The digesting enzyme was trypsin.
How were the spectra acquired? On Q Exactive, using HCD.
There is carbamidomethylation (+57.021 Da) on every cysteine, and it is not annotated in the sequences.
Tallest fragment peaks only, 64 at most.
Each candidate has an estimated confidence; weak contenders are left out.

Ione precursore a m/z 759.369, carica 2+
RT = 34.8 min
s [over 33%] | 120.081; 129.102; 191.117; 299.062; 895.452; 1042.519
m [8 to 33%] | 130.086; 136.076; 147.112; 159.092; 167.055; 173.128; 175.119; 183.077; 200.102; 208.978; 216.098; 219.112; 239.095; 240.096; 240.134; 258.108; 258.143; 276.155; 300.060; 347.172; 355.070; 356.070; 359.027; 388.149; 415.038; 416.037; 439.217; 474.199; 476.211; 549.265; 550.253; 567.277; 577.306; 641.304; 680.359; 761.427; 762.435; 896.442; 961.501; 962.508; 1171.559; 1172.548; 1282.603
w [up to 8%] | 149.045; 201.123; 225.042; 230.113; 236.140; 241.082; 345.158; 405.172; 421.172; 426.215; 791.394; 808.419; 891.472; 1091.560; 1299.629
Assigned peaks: {"147.11": "y1+ +K", "276.16": "y2+ +E", "439.22": "y3+ +Y", "567.28": "y4+ +Q", "680.36": "y5+ +I", "808.42": "y6+ +Q", "895.45": "y7+ +S", "1042.52": "y8+ +F", "1171.56": "y9+ +E", "1299.63": "y10+ +Q", "219.11": "b2+ +FA", "347.17": "b3+ +Q", "476.21": "b4+ +E", "129.10": "y1-H2O+", "130.09": "y1-NH3+", "258.14": "y2-H2O+", "549.27": "y4-H2O+", "550.25": "y4-NH3+", "791.39": "y6-NH3+", "1282.60": "y10-NH3+", "641.30": "y10-H2O++", "191.12": "a2+", "200.10": "int. AQ", "216.10": "int. SQ", "230.11": "int. QE-CO", "240.10": "int. QE-H2O", "258.11": "int. QE", "421.17": "int. QYE", "120.08": "immonium F", "136.08": "immonium Y"}
Best hit: FAQEFSQIQYEK
How sure: confident, 99%
Runners-up: none in contention
PTMs: none
Calculated mass: 1516.7198 Da
Measured neutral mass: 1516.723 Da